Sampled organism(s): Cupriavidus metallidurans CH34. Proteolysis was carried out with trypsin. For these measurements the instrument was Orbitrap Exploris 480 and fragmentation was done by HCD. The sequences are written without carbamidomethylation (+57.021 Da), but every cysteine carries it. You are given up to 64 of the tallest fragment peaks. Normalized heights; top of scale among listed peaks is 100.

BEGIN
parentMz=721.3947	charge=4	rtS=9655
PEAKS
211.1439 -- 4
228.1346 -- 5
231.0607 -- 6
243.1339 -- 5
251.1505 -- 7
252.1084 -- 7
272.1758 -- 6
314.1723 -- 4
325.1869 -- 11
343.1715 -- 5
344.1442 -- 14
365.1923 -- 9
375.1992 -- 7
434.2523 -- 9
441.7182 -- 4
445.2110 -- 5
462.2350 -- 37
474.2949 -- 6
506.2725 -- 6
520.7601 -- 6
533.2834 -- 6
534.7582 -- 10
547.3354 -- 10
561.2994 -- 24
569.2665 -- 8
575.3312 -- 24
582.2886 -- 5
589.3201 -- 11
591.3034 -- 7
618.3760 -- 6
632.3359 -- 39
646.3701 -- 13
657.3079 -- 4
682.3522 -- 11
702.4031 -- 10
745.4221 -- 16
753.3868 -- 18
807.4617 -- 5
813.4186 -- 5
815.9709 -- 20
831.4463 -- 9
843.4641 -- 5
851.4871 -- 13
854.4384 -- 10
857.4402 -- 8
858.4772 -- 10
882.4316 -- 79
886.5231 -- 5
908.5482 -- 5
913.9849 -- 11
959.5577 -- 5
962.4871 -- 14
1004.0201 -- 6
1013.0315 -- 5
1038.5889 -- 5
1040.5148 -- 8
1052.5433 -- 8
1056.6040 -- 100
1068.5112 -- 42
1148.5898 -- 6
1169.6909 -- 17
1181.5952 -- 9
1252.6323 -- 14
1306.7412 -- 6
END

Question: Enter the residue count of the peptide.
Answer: Length: 26 residues.

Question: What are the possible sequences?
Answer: ADRPELAEWLAPLNHLPTLLAVSAER 0.99

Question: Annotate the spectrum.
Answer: 375.20 -> y3; 462.24 -> y4; 561.30 -> y5; 632.34 -> y6; 745.42 -> y7; 959.56 -> y9; 1056.60 -> y10; 1169.69 -> y11; 1306.74 -> y12; 815.97 -> y15^2+; 851.49 -> y16^2+; 343.17 -> b3; 569.27 -> b5; 682.35 -> b6; 753.39 -> b7; 882.43 -> b8; 441.72 -> b8^2+; 1068.51 -> b9; 534.76 -> b9^2+; 1181.60 -> b10; 591.30 -> b10^2+; 1252.63 -> b11; 857.44 -> b15^2+; 913.98 -> b16^2+; 1013.03 -> b18^2+; 1038.59 -> y10-H2O; 807.46 -> y15-NH3^2+; 1004.02 -> b18-H2O^2+; 854.44 -> a8; 1040.51 -> a9; 211.14 -> internal PL; 228.13 -> internal LN; 243.13 -> internal EL; 251.15 -> internal HL; 252.11 -> internal NH; 314.17 -> internal ELA; 325.19 -> internal PLN; 365.19 -> internal LNH; 575.33 -> internal PLNHL

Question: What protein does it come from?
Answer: Porphobilinogen deaminase (hemC, Q1LJQ4), residues 223 to 248.

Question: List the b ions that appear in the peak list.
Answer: b3, b5, b6, b7, b8, b9, b10, b11, b15, b16 and b18.